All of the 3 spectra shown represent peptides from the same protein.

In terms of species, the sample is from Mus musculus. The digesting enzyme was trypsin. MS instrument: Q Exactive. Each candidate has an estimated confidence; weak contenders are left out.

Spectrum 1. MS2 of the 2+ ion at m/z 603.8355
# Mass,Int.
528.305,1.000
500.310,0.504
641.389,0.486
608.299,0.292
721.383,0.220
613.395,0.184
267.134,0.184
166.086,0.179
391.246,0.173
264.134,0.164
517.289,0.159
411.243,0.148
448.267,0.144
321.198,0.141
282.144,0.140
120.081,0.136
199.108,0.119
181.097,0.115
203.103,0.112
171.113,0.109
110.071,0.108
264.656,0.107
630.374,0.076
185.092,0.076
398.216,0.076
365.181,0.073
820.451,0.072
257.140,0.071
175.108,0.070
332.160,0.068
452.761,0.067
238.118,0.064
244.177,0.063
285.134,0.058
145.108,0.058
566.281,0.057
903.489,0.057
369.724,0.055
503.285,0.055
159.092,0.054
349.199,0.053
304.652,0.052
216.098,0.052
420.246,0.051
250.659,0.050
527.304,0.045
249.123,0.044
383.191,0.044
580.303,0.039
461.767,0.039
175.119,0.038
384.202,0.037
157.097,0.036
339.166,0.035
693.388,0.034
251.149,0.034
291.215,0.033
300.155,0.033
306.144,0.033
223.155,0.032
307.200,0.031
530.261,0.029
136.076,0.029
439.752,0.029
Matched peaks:
  166.086 y1
  267.134 y2
  566.281 y5
  244.177 b1
  391.246 b2
  528.305 b3
  641.389 b4
  321.198 b4 2+
  369.724 b5 2+
  420.246 b6 2+
  249.123 y2-H2O
  411.243 b6-H2O 2+
  461.767 b7-H2O 2+
  500.310 a3
  613.395 a4
  171.113 PT-CO internal
  175.108 TT-CO internal
  181.097 PT-H2O internal
  185.092 TT-H2O internal
  199.108 PT internal
  203.103 TT internal
  223.155 HL-CO internal
  251.149 HL internal
  257.140 FH-CO internal
  282.144 PTT-H2O internal
  285.134 FH internal
  300.155 PTT internal
  398.216 FHL internal
  110.071 immonium H
  120.081 immonium F
  145.108 intact tag
Candidate peptides:
* [iTRAQ4plex]-VFHLPTTTF [99%]

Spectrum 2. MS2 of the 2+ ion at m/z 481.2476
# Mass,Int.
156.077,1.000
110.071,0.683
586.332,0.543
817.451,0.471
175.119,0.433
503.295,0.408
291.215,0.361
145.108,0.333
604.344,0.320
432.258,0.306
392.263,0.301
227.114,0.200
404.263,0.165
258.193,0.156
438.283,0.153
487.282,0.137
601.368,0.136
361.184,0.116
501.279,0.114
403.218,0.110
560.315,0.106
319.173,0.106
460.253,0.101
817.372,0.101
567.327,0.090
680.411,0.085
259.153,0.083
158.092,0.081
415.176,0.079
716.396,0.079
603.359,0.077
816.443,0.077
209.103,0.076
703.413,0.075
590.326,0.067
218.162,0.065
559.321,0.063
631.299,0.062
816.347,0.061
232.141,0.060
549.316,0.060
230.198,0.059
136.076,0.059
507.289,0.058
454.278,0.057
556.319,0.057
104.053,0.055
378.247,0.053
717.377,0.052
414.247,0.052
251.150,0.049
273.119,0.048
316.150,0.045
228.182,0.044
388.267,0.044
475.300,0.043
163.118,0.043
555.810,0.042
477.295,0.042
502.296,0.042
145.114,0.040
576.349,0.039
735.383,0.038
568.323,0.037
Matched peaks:
  156.077 y1
  227.114 y2
  232.141 b1
  319.173 b2
  432.258 b3
  503.295 b4
  604.344 b5
  735.383 b6
  209.103 y2-H2O
  414.247 b3-H2O
  586.332 b5-H2O
  717.377 b6-H2O
  404.263 a3
  475.300 a4
  576.349 a5
  104.053 immonium M
  110.071 immonium H
  145.108 intact tag
Candidate peptides:
* [iTRAQ4plex]-SSLATMAH [99%]

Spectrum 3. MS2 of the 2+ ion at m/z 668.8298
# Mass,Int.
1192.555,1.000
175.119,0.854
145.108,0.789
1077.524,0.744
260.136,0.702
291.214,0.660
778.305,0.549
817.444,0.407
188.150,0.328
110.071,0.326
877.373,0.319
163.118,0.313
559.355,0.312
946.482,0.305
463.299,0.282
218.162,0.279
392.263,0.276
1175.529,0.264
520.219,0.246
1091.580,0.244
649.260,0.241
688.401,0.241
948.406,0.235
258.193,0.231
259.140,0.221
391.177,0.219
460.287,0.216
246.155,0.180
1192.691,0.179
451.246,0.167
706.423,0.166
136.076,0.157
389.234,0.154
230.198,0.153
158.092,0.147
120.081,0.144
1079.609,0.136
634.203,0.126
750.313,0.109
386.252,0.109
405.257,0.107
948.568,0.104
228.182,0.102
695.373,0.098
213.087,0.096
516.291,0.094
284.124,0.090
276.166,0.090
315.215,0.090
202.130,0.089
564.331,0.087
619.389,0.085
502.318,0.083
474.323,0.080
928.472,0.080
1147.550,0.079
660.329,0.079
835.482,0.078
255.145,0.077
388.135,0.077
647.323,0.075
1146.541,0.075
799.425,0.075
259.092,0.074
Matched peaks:
  175.119 y1
  276.166 y2
  460.287 y4
  559.355 y5
  688.401 y6
  817.444 y7
  946.482 y8
  1077.524 y9
  260.136 b1
  391.177 b2
  520.219 b3
  649.260 b4
  778.305 b5
  877.373 b6
  948.406 b7
  158.092 y1-NH3
  259.140 y2-NH3
  799.425 y7-H2O
  928.472 y8-H2O
  750.313 a5
  259.092 EE internal
  388.135 EEE internal
  145.108 intact tag
Candidate peptides:
* [iTRAQ4plex]-N[Deamidated]MEEEVAITR [99%]

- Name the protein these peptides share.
  2-oxoglutarate dehydrogenase complex component E1 (Ogdh, Q60597).

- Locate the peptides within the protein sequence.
  SSLATMAH (102-109), VFHLPTTTF (185-193), NMEEEVAITR (920-929).

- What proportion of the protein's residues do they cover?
  The peptides cover 27 of the 1023 residues, i.e. 3%.